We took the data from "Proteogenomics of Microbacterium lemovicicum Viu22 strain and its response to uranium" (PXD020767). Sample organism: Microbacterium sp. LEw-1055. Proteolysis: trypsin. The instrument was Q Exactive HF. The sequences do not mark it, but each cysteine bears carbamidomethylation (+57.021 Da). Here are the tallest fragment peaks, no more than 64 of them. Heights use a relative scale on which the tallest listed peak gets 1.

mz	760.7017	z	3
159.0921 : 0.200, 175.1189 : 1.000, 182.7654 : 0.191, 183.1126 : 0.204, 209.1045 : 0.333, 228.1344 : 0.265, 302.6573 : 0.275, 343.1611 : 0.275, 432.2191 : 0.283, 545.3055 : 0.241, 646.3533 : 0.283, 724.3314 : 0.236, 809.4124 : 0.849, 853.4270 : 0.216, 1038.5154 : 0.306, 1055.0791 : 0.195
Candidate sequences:
* HADFASIGTNDLTQYTLAADR (prob. 0.90)
Molecular formula: C98H150N28O35
Monoisotopic mass: 2279.0818 Da
Explained intensity: 71%
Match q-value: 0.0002
Observed mass: 2279.083 Da
Order not fixed by the main ion series: H1-A2, D3-L12, T13-Q14, A18-D20
Interpreted peaks:
  175.12 y1
  209.10 b2
  343.16 internal NDL
  432.22 y4
  545.31 y5
  646.35 y6
  724.33 b7-H2O
  809.41 y7
  1038.52 y9